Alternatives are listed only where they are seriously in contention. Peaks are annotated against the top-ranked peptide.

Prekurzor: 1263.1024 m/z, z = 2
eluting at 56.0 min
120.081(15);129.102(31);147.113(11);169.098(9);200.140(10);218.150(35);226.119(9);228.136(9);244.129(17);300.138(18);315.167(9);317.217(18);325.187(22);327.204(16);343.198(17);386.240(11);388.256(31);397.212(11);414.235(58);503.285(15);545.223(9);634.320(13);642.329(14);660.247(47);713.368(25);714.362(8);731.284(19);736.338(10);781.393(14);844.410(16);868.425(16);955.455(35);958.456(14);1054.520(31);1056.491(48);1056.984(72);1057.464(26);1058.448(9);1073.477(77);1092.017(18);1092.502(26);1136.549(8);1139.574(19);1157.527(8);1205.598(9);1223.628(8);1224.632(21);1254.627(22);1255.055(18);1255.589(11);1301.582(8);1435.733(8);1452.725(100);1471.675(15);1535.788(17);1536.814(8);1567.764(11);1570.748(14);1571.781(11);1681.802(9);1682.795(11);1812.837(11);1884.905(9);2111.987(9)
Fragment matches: 147.113 [y1 +K], 218.150 [y2 +A], 317.217 [y3 +V], 388.256 [y4 +A], 503.285 [y5 +D], 634.320 [y6 +M], 781.393 [y7 +F], 868.425 [y8 +S], 955.455 [y9 +S], 1054.520 [y10 +V], 1224.632 [y12 +GI], 1452.725 [y14 +PM], 1567.764 [y15 +D], 1681.802 [y16 +N], 1812.837 [y17 +M], 2111.987 [y20 +PMA], 1056.491 [y20++], 1092.017 [y21++ +A], 1205.598 [y23++ +KV], 244.129 [b2 +DK], 343.198 [b3 +V], 414.235 [b4 +A], 642.329 [b6 +PM], 713.368 [b7 +A], 844.410 [b8 +M], 958.456 [b9 +N], 1073.477 [b10 +D], 1301.582 [b12 +PM], 1471.675 [b14 +GI], 736.338 [b14++], 1570.748 [b15 +V], 129.102 [y1-H2O], 200.140 [y2-H2O], 226.119 [b2-H2O], 325.187 [b3-H2O], 397.212 [b4-NH3], 386.240 [a4], 169.098 [int(AP)], 300.138 [int(APM)], 545.223 [int(PMAMN)], 660.247 [int(PMAMND)], 120.081 [imm F], 1056.984 [y20++ isotope], 1682.795 [y16 isotope]
Assignment: DKVAPMAMNDPMGIVSSFMDAVAK (99%)
Modifications: none; Molecular formula: C108H177N27O34S4; Calculated monoisotopic mass: 2524.1834 Da; Explained intensity: 79%; Bonds covered: 20 of 23; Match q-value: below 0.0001; Source protein: OmpA/MotB domain protein (Amuc_0682, B2UPY4); Observed mass: 2524.190 Da; Stretches of unproven order: P5-M6, P11-M12, G13-I14

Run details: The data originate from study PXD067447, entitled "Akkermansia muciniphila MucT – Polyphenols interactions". Origin (species): Akkermansia muciniphila ATCC BAA-835. Recorded for this sample: strain: MucT (ATCC BAA-835); material: cells; medium: basal medium; treatment: vehicle control; time: 12 h. The proteins underwent trypsin digestion. Instrument: Orbitrap Exploris 480 (fragmentation by HCD).